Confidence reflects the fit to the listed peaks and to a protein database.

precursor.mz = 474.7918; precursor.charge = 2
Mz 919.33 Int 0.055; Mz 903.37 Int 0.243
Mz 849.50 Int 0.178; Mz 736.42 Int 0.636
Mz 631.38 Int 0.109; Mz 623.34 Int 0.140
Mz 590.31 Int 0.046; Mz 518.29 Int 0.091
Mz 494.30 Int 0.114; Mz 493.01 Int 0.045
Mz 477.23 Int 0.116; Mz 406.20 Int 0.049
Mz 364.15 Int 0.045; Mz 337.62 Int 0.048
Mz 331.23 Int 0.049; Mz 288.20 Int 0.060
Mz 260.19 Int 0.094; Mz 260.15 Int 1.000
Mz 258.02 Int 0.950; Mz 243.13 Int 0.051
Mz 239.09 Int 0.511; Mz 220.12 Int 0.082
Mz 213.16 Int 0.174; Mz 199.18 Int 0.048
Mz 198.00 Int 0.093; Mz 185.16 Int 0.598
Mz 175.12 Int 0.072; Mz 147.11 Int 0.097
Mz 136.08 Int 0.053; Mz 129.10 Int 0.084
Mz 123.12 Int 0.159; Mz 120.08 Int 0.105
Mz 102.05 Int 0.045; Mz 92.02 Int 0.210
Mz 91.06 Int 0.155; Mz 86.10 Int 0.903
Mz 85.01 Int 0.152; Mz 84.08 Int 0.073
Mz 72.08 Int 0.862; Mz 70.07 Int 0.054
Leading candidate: VLLEYALK
Estimated confidence: 99%
Mods: none
Elemental formula: C46H77N9O12
Calculated monoisotopic mass: 947.5692 Da
Error: -0.1 ppm
Explained intensity: 50%
Bond coverage: 7 of 7
Stretches of unproven order: none
Annotated peaks:
| m/z | ion |
|---|---|
| 72.08 | Imm-V |
| 84.08 | Imm-K-NH3 |
| 86.10 | Imm-L/I |
| 102.05 | Imm-E |
| 129.10 | y1-H2O |
| 136.08 | Imm-Y |
| 147.11 | y1 |
| 185.16 | a2 |
| 213.16 | b2 |
| 243.13 | int. LE |
| 260.19 | y2 |
| 331.23 | y3 |
| 364.15 | int. EYA |
| 406.20 | int. LEY |
| 477.23 | int. LEYA |
| 494.30 | y4 |
| 623.34 | y5 |
| 736.42 | y6 |
| 849.50 | y7 |

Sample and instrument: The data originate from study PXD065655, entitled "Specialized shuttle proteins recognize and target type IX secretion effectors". Material from Flavobacterium johnsoniae was analysed. Cells cross-linked with DSSO, lysed in DDM, anti-GFP agarose pull-down, short SDS-PAGE stacking, in-gel trypsin digest; nanoLC C18 50 cm, Q Exactive Plus, data-dependent top-10 HCD, label-free quantification. Experimental condition: strain: CJ1827 (streptomycin-resistant derivative of ATCC 17061); material: cell lysate; medium: Casitone Yeast Extract (CYE); extract: anti-GFP co-immunoprecipitation after DSSO cross-linking. The digesting enzyme was trypsin. The experiment used Q Exactive Plus as its mass spectrometer. Fragment peaks have been charge-reduced to 1+ wherever their charge could be determined.